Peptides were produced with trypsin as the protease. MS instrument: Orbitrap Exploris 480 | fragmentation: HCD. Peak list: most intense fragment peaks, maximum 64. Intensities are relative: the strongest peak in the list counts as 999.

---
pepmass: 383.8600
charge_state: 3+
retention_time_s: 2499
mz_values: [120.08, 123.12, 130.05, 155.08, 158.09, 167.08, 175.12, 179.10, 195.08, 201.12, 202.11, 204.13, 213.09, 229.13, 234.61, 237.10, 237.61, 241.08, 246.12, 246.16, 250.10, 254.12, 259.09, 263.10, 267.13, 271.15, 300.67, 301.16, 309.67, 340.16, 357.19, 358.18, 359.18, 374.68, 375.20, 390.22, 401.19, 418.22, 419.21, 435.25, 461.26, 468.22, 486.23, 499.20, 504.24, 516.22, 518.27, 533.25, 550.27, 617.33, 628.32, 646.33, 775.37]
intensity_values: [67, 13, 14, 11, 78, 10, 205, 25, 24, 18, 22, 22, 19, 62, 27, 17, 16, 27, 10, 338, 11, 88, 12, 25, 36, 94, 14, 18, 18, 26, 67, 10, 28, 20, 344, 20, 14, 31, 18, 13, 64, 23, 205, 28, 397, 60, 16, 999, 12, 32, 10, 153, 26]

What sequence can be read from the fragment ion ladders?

Precursor (3+) at m/z 383.8600: neutral mass 1148.558 Da.

y series, C-terminal residue first, counted from water plus a proton (19.018):
y1 175.12: +156.10 = R
y2 246.16: +71.04 = A
y3 375.20: +129.04 = E
y4 504.24: +129.04 = E
y5 617.33: +113.09 = L/I
Delta (MH+ - last y): 532.24 = an unassigned stretch

From the N-terminus, the b series, with one proton (1.007) as its origin:
b2 271.15: +270.14 = possibly N + R (order not shown)
b3 418.22: +147.07 = F
b4 533.25: +115.03 = D
b5 646.33: +113.08 = L/I
b6 775.37: +129.04 = E
From the final b ion to the whole peptide (MH+ minus water): 356.18 = an unassigned stretch

These singly charged ions give only part of the sequence: (270.14 Da)FDLEEAR. L stands for leucine or isoleucine, which have the same mass.

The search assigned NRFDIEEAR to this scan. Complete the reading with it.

270.14 = NR (calculated 270.144)
Its calculated mass is 1148.557 Da, and the precursor gives 1148.558.

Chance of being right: 99%
What each peak is: 120.08 imm. F | 158.09 y1-NH3 | 175.12 y1 | 179.10 y3-H2O++ | 229.13 y2-NH3 | 241.08 int(EE-H2O) | 246.16 y2 | 254.12 b2-NH3 | 259.09 int(EE) | 263.10 int(FD) | 267.13 b4++ | 271.15 b2 | 357.19 y3-H2O | 375.20 y3 | 390.22 a3 | 401.19 b3-NH3 | 418.22 b3 | 486.23 y4-H2O | 504.24 y4 | 516.22 b4-NH3 | 518.27 y8++ | 533.25 b4 | 617.33 y5 | 628.32 b5-H2O | 646.33 b5 | 775.37 b6